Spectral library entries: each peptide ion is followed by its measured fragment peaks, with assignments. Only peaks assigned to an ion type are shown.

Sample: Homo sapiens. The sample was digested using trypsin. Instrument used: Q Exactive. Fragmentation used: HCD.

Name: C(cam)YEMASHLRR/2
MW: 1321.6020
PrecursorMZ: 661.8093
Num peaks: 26
110.071 6 immonium H
112.087 11 immonium R-NH3
133.043 16 a1
157.108 7 y1-H2O
175.119 89 y1
296.106 93 a2
324.101 42 b2
427.277 6 y3-NH3
435.739 36 y7++
453.143 58 b3
500.260 9 y8++
564.336 10 y4-NH3
581.792 7 y9++
584.184 6 b4
651.366 24 y5-NH3
652.802 37 parent-H2O++
653.295 100 parent-NH3++
668.394 9 y5
722.404 29 y6-NH3
739.431 10 y6
853.443 31 y7-NH3
870.468 8 y7
982.486 38 y8-NH3
999.515 12 y8
1145.550 6 y9-NH3
1148.494 31 b9
ID confidence: 99%

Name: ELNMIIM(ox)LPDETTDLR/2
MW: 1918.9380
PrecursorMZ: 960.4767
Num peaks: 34
175.119 7 y1
215.139 6 a2
218.096 4 int NM-CO
225.123 6 b2-H2O
243.134 8 b2
246.090 9 int NM
261.127 5 int IM(ox)
288.203 39 y2
339.166 31 b3-H2O
357.176 49 b3
359.174 13 int LNM
374.210 5 int IIM(ox)
460.222 5 a4
470.206 11 b4-H2O
472.258 4 int LNMI
488.217 26 b4
573.306 5 a5
583.291 8 b5-H2O
584.274 4 b5-NH3
601.300 11 b5
605.324 7 y5
696.374 4 b6-H2O
734.366 17 y6
844.394 4 b7-NH3
849.392 4 y7
861.419 4 b7
946.445 100 y8
1059.530 32 y9
1142.567 25 y10-CH4SO
1206.565 31 y10
1255.651 40 y11-CH4SO
1319.649 42 y11
1368.735 10 y12-CH4SO
1432.733 11 y12
ID confidence: 99%

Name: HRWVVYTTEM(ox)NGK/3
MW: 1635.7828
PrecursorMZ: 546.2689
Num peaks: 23
110.071 18 immonium H
129.102 36 y1-H2O
130.086 14 y1-NH3
136.076 100 immonium Y
147.113 25 y1
240.627 22 b3++
290.161 58 b4++
339.695 59 b5++
401.213 14 y4-CH4SO
421.226 15 b6++
465.212 18 y4
551.320 19 a4
579.314 73 b4
594.254 20 y5
631.303 29 y6-CH4SO
650.388 29 a5
678.382 91 b5
695.301 45 y6
732.349 33 y7-CH4SO
796.349 50 y7
841.445 25 b6
895.414 24 y8-CH4SO
959.413 28 y8
ID confidence: 99%

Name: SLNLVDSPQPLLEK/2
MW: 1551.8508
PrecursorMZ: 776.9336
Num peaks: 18
129.102 24 y1-H2O
130.086 13 y1-NH3
147.113 21 y1
173.128 38 a2
200.139 27 int LN-CO
201.123 37 b2
228.134 29 int LN
258.145 14 y2-H2O
276.155 13 y2
315.166 80 b3
400.255 14 a4
428.250 33 b4
599.375 76 y5
824.486 47 y7
911.518 44 y8
1026.544 100 y9
1125.612 68 y10
1238.695 15 y11
ID confidence: 99%

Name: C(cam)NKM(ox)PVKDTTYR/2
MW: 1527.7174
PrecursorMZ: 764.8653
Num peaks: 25
133.043 5 a1
175.119 5 y1
258.055 3 b2-NH3
275.081 13 b2
385.164 4 b3-H2O
386.148 8 b3-NH3
403.175 19 b3
486.212 16 b4-CH4SO
531.781 4 y9-CH4SO++
533.182 4 b4-NH3
540.276 18 y4
550.211 8 b4
563.780 4 y9++
595.828 6 y10-CH4SO++
627.827 8 y10++
655.303 9 y5
732.865 91 parent-CH4SO++
755.859 6 parent-H2O++
756.353 13 parent-NH3++
783.397 9 y6
962.496 3 y8-NH3
979.518 100 y8
1062.554 28 y9-CH4SO
1126.554 12 y9
1190.651 4 y10-CH4SO
ID confidence: 99%